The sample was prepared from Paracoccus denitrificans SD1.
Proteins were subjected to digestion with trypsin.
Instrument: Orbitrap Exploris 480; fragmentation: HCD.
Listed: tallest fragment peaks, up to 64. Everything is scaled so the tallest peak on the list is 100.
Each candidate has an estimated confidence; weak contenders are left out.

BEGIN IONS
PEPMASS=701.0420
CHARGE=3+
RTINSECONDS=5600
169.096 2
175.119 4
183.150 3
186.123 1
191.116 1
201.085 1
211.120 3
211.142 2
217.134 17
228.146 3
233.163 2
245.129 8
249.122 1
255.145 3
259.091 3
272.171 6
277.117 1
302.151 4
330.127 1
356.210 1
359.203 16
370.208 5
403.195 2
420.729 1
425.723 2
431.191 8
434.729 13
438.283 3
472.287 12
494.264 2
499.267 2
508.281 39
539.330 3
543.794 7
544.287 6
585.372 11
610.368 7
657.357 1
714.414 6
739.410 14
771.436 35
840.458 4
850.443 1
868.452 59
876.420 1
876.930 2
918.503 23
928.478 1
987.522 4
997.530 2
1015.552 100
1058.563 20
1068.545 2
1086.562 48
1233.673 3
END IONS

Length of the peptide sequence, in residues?
It contains 19 residues.

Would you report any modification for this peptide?
No reportable modification.

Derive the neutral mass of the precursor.
The calculation (m/z − 1.00728) × 3 returns 2100.104 Da.

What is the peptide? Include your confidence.
- ARPITAEEFAPFGELLSPR (99%)

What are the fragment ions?
175.119 → y1+
272.171 → y2+
359.203 → y3+
472.287 → y4+
585.372 → y5+
714.414 → y6+
771.436 → y7+
918.503 → y8+
1015.552 → y9+
508.281 → y9++
228.146 → b2+
438.283 → b4+
539.330 → b5+
610.368 → b6+
739.410 → b7+
370.208 → b7++
868.452 → b8+
434.729 → b8++
1086.562 → b10+
255.145 → y2-NH3+
928.478 → y17-H2O++
211.120 → b2-NH3+
850.443 → b8-H2O+
425.723 → b8-H2O++
1068.545 → b10-H2O+
840.458 → a8+
1058.563 → a10+
169.096 → internal AP
183.150 → internal PI-CO
201.085 → internal AE
211.142 → internal PI
217.134 → internal PF-CO
245.129 → internal PF
249.122 → internal EF-CO
259.091 → internal EE
277.117 → internal EF
302.151 → internal PFG
330.127 → internal AEE
431.191 → internal PFGE
657.357 → internal PFGELL

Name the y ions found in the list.
y1, y2, y3, y4, y5, y6, y7, y8 and y9.

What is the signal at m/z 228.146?
That peak, m/z 228.146, is b2+: the first 2 residues (AR), charge 1+.

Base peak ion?
At m/z 1015.552 the ion is y9+, which denotes the last 9 residues (PFGELLSPR), charge 1+.